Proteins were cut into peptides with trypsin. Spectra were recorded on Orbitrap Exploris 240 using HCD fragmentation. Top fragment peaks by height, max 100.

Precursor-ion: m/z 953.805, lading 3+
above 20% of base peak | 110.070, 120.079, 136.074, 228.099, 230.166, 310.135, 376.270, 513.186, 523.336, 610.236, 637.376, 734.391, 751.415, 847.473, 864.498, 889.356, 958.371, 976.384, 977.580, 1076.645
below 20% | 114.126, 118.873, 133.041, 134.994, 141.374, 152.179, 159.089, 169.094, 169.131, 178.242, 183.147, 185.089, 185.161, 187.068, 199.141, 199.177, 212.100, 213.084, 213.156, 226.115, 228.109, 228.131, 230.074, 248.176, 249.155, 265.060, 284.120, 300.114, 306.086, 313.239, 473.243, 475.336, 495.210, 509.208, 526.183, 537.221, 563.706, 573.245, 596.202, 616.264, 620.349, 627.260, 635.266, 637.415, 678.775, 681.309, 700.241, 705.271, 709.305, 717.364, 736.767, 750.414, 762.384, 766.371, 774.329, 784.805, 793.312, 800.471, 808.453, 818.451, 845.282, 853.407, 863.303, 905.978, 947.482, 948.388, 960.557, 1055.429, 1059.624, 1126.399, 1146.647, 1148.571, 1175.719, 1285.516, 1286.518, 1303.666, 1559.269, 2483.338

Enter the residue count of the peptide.
Its length is 24 residues.

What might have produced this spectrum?
IYSHDGTDSPPDANDVVVILNNFK[+229.1629] (firm, 99%)

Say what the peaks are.
m/z 110.070: Imm-H
m/z 120.079: Imm-F
m/z 136.074: Imm-Y
m/z 185.089: internal SP
m/z 185.161: internal VI-CO
m/z 187.068: internal DA
m/z 199.141: internal VV
m/z 213.084: internal PD
m/z 213.156: internal VI
m/z 228.131: internal LN
m/z 230.074: internal ND
m/z 230.166: cleaved tag
m/z 249.155: a2+
m/z 284.120: internal PDA
m/z 300.114: internal DSP
m/z 310.135: internal PPD
m/z 376.270: y1+
m/z 495.210: internal PPDAN
m/z 513.186: internal PDAND
m/z 523.336: y2+
m/z 537.221: b10++
m/z 610.236: internal PPDAND
m/z 616.264: b5+
m/z 620.349: y3-NH3+
m/z 637.376: y3+
m/z 678.775: b13++
m/z 734.391: y4-NH3+
m/z 751.415: y4+
m/z 774.329: b7+
m/z 784.805: b15-NH3++
m/z 793.312: b15++
m/z 847.473: y5-NH3+
m/z 864.498: y5+
m/z 889.356: b8+
m/z 948.388: a9+
m/z 958.371: b9-H2O+
m/z 960.557: y6-NH3+
m/z 976.384: b9+
m/z 977.580: y6+
m/z 1055.429: b10-H2O+
m/z 1059.624: y7-NH3+
m/z 1076.645: y7+
m/z 1175.719: y8+
m/z 1285.516: b12+
m/z 1286.518: b12+ iso1

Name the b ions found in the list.
b5, b7, b8, b9, b10, b12, b13 and b15.